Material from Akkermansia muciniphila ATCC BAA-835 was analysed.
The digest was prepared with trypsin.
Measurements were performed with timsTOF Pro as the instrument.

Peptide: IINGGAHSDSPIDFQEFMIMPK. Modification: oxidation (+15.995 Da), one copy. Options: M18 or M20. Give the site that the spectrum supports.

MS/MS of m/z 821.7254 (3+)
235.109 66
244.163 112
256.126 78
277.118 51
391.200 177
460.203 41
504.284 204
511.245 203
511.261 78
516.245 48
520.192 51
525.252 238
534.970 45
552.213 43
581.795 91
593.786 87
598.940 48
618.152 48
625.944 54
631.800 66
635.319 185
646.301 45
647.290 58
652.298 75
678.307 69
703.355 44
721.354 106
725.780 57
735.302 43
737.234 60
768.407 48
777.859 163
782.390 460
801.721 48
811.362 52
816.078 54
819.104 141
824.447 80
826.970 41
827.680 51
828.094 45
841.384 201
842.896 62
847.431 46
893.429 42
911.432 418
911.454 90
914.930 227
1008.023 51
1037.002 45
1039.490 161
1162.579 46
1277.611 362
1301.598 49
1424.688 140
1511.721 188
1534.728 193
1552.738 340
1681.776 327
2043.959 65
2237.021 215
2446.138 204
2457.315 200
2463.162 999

Judged by y3+ at 391.200, y4+ at 504.284 and b19++ at 1037.002, the fit is to M20 and not to M18. The modification is on M20: IINGGAHSDSPIDFQEFMIM[Oxidation]PK.

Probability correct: 0.98
Peaks accounted for: 2463.16 -> parent+, 782.39 -> y6+, 911.43 -> y7+, 1277.61 -> b13+, 1552.74 -> b15+, 1681.78 -> b16+, 525.25 -> b11++, 914.93 -> b17++, 2237.02 -> y20+, 504.28 -> y4+, 511.25 -> y8-H2O++, 841.38 -> b16++, 1534.73 -> b15-H2O+, 1511.72 -> y12+, 635.32 -> y5+, 391.20 -> y3+, 1039.49 -> y8+, 1424.69 -> b14+, 244.16 -> y2+, 581.80 -> b12++, 593.79 -> y9++, 277.12 -> EF internal, 1301.60 -> y10+, 516.25 -> b11-H2O++, 847.43 -> y7-CH4SO+, 1162.58 -> b12+, 1037.00 -> b19++, 893.43 -> y7-H2O+